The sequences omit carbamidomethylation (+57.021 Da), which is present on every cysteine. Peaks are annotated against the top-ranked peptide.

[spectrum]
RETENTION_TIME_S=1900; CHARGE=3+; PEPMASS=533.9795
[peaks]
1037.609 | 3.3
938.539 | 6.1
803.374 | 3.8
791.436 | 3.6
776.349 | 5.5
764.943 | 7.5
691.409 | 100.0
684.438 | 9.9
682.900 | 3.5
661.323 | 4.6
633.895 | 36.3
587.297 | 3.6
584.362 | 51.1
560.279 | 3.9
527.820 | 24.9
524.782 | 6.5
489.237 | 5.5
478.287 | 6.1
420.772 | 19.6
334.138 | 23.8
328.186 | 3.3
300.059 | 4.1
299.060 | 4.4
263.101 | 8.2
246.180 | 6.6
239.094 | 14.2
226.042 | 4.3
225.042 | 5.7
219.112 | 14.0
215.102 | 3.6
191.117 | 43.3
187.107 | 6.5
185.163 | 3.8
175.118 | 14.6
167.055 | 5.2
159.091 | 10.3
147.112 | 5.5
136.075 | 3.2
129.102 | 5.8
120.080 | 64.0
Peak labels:
175.12,y1
684.44,y6
420.77,y7 2+
478.29,y8 2+
527.82,y9 2+
584.36,y10 2+
633.90,y11 2+
691.41,y12 2+
764.94,y13 2+
219.11,b2
334.14,b3
938.54,y8-NH3
1037.61,y9-NH3
682.90,y12-NH3 2+
191.12,a2
187.11,int(DV-CO)
215.10,int(DV)
263.10,int(FD)
328.19,int(DVL)
120.08,imm. F
Peptide call: AFDVLVDRPVTLVR [99%]
PTMs: none; Error: +1.4 ppm; Bonds covered: 9 of 13; Order taken from the database: P9-V13

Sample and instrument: The sample derives from Canis lupus lupus. The proteins underwent trypsin digestion. The measurements were made on Q Exactive.